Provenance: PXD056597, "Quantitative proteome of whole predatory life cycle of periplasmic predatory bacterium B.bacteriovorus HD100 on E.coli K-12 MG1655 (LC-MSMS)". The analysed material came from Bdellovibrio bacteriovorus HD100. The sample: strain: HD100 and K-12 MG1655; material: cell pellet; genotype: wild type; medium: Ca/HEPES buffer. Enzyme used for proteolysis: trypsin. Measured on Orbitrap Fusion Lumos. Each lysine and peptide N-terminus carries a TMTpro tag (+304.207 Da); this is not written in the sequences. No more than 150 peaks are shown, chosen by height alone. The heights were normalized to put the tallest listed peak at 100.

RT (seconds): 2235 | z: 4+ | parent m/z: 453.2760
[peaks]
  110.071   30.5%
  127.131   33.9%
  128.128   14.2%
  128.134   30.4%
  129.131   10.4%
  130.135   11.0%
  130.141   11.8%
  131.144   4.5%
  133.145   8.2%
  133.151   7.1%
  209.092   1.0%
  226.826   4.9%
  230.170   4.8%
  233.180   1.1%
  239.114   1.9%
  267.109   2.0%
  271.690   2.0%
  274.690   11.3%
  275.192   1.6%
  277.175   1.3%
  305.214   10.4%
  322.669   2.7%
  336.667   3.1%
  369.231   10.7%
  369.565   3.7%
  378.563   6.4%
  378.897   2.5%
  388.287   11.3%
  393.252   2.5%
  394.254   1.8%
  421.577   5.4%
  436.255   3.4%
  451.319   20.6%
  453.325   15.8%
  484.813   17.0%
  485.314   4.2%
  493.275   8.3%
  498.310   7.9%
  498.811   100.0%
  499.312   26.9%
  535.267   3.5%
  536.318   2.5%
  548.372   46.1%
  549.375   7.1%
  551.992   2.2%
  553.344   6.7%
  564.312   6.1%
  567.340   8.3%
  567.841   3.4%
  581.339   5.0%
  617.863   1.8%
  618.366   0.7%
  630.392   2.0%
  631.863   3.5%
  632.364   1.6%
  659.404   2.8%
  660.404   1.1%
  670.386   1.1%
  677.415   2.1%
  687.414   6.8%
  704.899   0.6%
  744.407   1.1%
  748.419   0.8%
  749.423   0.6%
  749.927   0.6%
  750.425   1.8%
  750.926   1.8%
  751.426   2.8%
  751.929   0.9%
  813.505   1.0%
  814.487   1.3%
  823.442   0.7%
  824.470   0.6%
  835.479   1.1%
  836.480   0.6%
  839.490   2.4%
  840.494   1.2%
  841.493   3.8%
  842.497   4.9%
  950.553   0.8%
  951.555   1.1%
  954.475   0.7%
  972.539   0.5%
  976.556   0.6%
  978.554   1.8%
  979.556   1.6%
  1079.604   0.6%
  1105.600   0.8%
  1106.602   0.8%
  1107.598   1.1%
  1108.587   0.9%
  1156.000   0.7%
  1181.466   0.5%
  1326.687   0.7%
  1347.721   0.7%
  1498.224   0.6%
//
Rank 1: MGAKHEPK
P(correct): 0.99
Modifications: only the fixed ones
Formula: C62[13C]21H139N15[15N]6O20S
Share of listed intensity explained: 72%
Protein match: Small ribosomal subunit protein bS16 (rpsP, P62227)
Position in protein: 10-17
Order not fixed by the main ion series: none
Ions assigned:
H immonium 110.07
reporter 127.13
reporter 128.13
reporter 128.13
reporter 129.13
reporter 130.14
reporter 130.14
reporter 131.14
reporter 133.15
reporter 133.15
internal HE-CO 239.11
internal HE 267.11
y2++ 274.69
y2++ isotope 275.19
whole tag 305.21
b5+++ 378.56
b5+++ isotope 378.90
b6+++ 421.58
b1+ 436.26
y1+ 451.32
b2+ 493.28
b4++ 498.81
b4++ isotope 499.31
a3+ 536.32
y2+ 548.37
y2+ isotope 549.38
b3+ 564.31
b5++ 567.34
b5++ isotope 567.84
b6++ 631.86
b6++ isotope 632.36
y6++ 659.40
y3+ 677.42